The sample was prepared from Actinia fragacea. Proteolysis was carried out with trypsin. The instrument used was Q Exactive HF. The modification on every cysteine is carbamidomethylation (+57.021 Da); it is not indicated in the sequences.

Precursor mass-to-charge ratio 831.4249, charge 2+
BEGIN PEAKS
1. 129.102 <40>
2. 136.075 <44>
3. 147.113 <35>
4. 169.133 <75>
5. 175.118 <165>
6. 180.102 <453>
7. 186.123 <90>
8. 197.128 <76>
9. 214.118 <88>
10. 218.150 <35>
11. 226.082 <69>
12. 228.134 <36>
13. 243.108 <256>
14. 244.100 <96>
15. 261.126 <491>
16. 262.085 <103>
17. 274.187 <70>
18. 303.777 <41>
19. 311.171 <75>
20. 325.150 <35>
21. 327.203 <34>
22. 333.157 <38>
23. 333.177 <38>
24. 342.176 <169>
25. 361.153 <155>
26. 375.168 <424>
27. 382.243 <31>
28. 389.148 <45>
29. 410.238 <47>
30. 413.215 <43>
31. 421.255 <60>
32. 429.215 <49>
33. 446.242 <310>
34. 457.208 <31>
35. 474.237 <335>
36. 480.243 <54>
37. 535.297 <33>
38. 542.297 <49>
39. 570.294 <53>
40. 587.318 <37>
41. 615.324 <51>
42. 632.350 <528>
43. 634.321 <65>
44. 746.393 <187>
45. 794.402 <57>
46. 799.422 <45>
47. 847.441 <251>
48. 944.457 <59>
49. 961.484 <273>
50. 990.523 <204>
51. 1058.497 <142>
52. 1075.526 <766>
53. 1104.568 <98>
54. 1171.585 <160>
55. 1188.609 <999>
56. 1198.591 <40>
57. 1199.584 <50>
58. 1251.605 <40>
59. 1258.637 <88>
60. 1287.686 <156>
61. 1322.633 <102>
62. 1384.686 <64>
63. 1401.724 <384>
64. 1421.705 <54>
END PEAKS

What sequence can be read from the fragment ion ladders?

At charge 2+, a precursor m/z of 831.4249 gives a neutral mass of 1660.835 Da.

y-ion ladder, read starting at the C-terminus, from H2O plus a proton (19.018):
y1 175.118: +156.100 = R
y2 274.187: +99.069 = V
y3 421.255: +147.068 = F
y4 535.297: +114.042 = N
y5 632.350: +97.053 = P
y6 746.393: +114.043 = N
y7 847.441: +101.048 = T
y8 961.484: +114.043 = N
y9 1075.526: +114.042 = N
y10 1188.609: +113.083 = L/I
y11 1287.686: +99.077 = V
y12 1401.724: +114.038 = N
Last y ion to whole peptide (MH+): 260.12 = a gap that fits L/I + M(+15.99), or P + Y (order open)

b series from the N-terminal end, starting value H+ (1.007):
b2 261.126: +260.119 = a gap that fits L/I + M(+15.99), or P + Y (order open)
b3 375.168: +114.042 = N
b4 474.237: +99.069 = V
b5 587.318: +113.081 = L/I

From these steps alone: <260.119>NVLNNTNPNFVR. Mass does not tell L from I, so L stands for either.

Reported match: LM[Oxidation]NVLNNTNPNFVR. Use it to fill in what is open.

Gap 260.119 -> LM[Oxidation] (260.119)
Calculated mass 1660.836 Da; observed 1660.835 Da.

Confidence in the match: confident
Annotation:
* 175.118 = y1
* 186.123 = NV-CO internal
* 197.128 = b2-CH4SO
* 214.118 = NV internal
* 228.134 = LN internal
* 261.126 = b2
* 262.085 = M[Oxidation]N internal
* 274.187 = y2
* 311.171 = b3-CH4SO
* 327.203 = NVL internal
* 361.153 = M[Oxidation]NV internal
* 375.168 = b3
* 410.238 = b4-CH4SO
* 421.255 = y3
* 446.242 = a4
* 457.208 = b4-NH3
* 474.237 = b4
* 535.297 = y4
* 570.294 = b5-NH3
* 587.318 = b5
* 615.324 = y5-NH3
* 632.350 = y5
* 746.393 = y6
* 799.422 = p-CH4SO²⁺
* 847.441 = y7
* 944.457 = y8-NH3
* 961.484 = y8
* 1058.497 = y9-NH3
* 1075.526 = y9
* 1171.585 = y10-NH3
* 1188.609 = y10
* 1287.686 = y11
* 1384.686 = y12-NH3
* 1401.724 = y12
Further peaks fit a co-eluting peptide: NQVAM[Oxidation]NPVNTVFDAK/2 at m/z 832.41, with y1 147.113, y2 218.150, b2 243.108, y3 333.177, b3 342.176, b4 413.215, y4 480.243, y7 794.402, y9 990.523, y10 1104.568, y11 1251.605, y12 1322.633, y13 1421.705